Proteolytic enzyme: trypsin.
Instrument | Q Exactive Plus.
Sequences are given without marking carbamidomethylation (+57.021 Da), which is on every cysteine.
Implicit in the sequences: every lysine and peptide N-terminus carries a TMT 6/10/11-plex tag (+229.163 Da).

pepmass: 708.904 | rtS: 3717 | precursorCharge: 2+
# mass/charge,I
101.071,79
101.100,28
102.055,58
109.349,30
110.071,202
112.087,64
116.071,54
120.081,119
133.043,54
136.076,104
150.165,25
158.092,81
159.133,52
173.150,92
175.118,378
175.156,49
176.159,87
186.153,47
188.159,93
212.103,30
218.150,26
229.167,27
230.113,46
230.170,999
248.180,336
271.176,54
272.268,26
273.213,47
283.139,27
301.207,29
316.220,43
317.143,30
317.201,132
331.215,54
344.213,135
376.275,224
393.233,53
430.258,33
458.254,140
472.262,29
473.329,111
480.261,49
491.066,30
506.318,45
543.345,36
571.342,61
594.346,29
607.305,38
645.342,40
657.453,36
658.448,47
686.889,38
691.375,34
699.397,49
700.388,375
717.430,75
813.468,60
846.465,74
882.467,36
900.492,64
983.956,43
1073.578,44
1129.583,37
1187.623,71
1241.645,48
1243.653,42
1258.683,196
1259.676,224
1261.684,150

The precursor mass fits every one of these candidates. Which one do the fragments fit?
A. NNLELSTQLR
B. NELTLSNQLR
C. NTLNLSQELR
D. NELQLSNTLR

A; NNLELSTQLR. Matches (b and y ions) = 11 for A, 4 for B, 4 for C and 4 for D.

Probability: 99%
Fragment matches: imm. Q 101.071 | imm. E 102.055 | imm. R-NH3 112.087 | y1-NH3 158.092 | y1 175.118 | cleaved tag 230.170 | y2-NH3 271.176 | a1 316.220 | int. STQ 317.143 | b1 344.213 | a2 430.258 | b2 458.254 | a3 543.345 | b3 571.342 | b4 700.388 | y6 717.430 | b5 813.468 | y7 846.465 | b6 900.492 | y9 1073.578 | b8 1129.583